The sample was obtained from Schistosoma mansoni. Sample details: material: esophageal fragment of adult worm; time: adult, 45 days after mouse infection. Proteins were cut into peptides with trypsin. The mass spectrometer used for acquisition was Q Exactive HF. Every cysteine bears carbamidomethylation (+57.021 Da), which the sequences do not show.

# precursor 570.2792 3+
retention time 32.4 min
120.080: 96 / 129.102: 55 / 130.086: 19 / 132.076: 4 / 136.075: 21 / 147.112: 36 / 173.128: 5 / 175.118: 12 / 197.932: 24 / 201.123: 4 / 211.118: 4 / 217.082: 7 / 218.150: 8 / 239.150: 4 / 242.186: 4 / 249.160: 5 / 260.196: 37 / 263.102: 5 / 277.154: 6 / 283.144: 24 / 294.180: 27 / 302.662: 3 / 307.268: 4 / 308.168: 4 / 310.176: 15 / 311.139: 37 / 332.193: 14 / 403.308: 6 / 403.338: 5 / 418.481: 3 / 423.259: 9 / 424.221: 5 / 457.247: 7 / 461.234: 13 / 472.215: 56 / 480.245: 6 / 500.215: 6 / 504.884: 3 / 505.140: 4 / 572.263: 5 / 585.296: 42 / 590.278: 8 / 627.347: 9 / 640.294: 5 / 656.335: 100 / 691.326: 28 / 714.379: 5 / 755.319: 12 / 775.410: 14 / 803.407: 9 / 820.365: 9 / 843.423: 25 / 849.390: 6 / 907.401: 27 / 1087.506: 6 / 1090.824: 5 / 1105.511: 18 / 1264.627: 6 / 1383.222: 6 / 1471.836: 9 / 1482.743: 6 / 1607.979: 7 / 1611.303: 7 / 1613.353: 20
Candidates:
1. VRELESEFDGESRR 90%
Error: -1.1 ppm
Explained intensity: 18%
Cleavages seen: 5 of 13
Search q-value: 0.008
Order taken from the database: V1-E5, F8-D9, G10-R13
Identified fragments: 175.118 is y1 +R, 302.662 is y5^2, 627.347 is b5, 714.379 is b6 +S, 843.423 is b7 +E, 1105.511 is b9 +FD, 849.390 is y7-17, 239.150 is b2-17, 120.080 is b2-17^2, 1087.506 is b9-18